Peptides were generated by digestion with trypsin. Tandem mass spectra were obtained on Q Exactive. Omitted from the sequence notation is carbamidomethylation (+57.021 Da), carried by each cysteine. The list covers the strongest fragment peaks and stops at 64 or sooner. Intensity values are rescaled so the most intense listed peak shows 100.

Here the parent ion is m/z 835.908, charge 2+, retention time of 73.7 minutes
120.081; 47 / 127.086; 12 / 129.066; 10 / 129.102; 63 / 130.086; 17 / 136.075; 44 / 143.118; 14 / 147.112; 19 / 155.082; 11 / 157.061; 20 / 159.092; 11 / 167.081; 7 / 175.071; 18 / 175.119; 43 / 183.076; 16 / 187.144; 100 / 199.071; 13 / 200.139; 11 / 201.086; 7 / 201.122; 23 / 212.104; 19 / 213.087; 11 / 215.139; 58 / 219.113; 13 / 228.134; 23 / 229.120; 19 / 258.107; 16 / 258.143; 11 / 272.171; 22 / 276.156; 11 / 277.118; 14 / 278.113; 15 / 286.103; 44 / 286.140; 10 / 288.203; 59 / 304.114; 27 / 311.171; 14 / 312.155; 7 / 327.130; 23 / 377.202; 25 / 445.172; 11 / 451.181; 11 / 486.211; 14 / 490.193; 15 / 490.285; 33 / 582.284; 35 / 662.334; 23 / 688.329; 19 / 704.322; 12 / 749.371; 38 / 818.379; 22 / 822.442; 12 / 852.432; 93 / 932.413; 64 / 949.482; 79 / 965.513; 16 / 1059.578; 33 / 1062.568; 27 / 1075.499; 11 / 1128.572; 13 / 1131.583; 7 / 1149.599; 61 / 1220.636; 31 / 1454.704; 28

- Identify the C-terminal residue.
  Lysine, symbol K.

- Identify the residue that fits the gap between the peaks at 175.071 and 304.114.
  The match is glutamate (E): gap 129.043, residue mass 129.043.

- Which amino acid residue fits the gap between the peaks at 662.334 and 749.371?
  The match is serine (S): gap 87.037, residue mass 87.032.

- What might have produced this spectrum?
  SSEFASLLSSGDLTEK (0.99)

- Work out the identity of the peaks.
  147.112: y1 | 276.156: y2 | 377.202: y3 | 490.285: y4 | 662.334: y6 | 749.371: y7 | 949.482: y9 | 1062.568: y10 | 1149.599: y11 | 1220.636: y12 | 175.071: b2 | 304.114: b3 | 451.181: b4 | 129.102: y1-H2O | 130.086: y1-NH3 | 258.143: y2-H2O | 1131.583: y11-H2O | 157.061: b2-H2O | 286.103: b3-H2O | 704.322: b7-H2O | 286.140: internal GDL | 120.081: imm(F)

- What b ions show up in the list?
  b2, b3 and b4.

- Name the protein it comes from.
  AP-3 complex subunit delta domain-containing protein (DPMN_085914, A0A9D4BKP6), residues 1182 to 1197.

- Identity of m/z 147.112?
  The ion y1 accounts for m/z 147.112: the last residue (K), charge 1+.

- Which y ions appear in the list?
  y1, y2, y3, y4, y6, y7, y9, y10, y11 and y12.